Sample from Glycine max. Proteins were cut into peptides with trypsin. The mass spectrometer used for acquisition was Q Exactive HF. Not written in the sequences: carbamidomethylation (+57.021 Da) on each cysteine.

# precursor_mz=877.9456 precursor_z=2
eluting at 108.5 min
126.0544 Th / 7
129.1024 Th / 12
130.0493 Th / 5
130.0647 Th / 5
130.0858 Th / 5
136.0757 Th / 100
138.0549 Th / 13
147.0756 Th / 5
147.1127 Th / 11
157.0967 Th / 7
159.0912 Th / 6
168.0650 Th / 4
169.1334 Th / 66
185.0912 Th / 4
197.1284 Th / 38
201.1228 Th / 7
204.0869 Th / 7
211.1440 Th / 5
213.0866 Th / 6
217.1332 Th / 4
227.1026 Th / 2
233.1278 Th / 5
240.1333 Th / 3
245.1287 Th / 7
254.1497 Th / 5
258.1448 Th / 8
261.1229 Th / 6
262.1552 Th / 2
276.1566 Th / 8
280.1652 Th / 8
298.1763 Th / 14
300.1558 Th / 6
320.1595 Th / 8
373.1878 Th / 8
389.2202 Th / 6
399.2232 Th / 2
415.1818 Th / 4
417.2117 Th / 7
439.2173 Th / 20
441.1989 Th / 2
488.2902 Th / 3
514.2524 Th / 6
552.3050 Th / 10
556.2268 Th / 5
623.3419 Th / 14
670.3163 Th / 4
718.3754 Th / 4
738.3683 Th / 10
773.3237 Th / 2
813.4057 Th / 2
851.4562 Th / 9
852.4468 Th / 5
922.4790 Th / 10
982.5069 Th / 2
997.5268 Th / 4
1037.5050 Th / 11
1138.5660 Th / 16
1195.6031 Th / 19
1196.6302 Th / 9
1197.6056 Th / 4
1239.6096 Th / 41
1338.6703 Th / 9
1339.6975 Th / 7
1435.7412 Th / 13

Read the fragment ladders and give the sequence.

From precursor m/z 877.9456 and charge 2+, the neutral mass comes to 1753.877 Da.

Reading the y ions from the C-terminus, with water plus a proton (19.018) as the start:
y1 147.1127: +128.0949 = K
y2 276.1566: +129.0439 = E
y3 439.2173: +163.0607 = Y
y4 552.3050: +113.0877 = L/I
y5 623.3419: +71.0369 = A
y6 738.3683: +115.0264 = D
y7 851.4562: +113.0879 = L/I
y8 922.4790: +71.0228 = A
y9 1037.5050: +115.0260 = D
y10 1138.5660: +101.0610 = T
y11 1239.6096: +101.0436 = T
y12 1338.6703: +99.0607 = V
y13 1435.7412: +97.0709 = P
Difference between MH+ and the last y ion: 319.14 = an open gap

Stepping through the b ions from the N-terminus, beginning from a proton (1.007):
b? 157.0967: +156.0894 = a gap, perhaps R, or G + V
b? 320.1595: +163.0628 = Y
b? 417.2117: +97.0522 = P
b? 718.3754: +301.1637 = an open gap

Putting the steps together: {156.0894}YPVTTDALDALYEK. This is not a full sequence. Mass does not tell L from I, so L stands for either.

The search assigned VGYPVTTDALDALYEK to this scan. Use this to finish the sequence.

156.0894 = VG (calculated 156.090)
Peptide mass: 1753.877 Da (calculated).

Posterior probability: 0.99
Peak labels: 147.1127 [y1]; 276.1566 [y2]; 439.2173 [y3]; 552.3050 [y4]; 623.3419 [y5]; 738.3683 [y6]; 851.4562 [y7]; 922.4790 [y8]; 1037.5050 [y9]; 1138.5660 [y10]; 1239.6096 [y11]; 1338.6703 [y12]; 1435.7412 [y13]; 157.0967 [b2]; 320.1595 [b3]; 417.2117 [b4]; 718.3754 [b7]; 130.0858 [y1-NH3]; 258.1448 [y2-H2O]; 129.1024 [a2]; 389.2202 [a4]; 169.1334 [internal PV-CO]; 197.1284 [internal PV]; 201.1228 [internal VT]; 233.1278 [internal YP-CO]; 261.1229 [internal YP]; 280.1652 [internal PVT-H2O]; 298.1763 [internal PVT]; 300.1558 [internal DAL]; 399.2232 [internal PVTT]; 415.1818 [internal DALD]; 514.2524 [internal PVTTD]; 136.0757 [imm(Y)]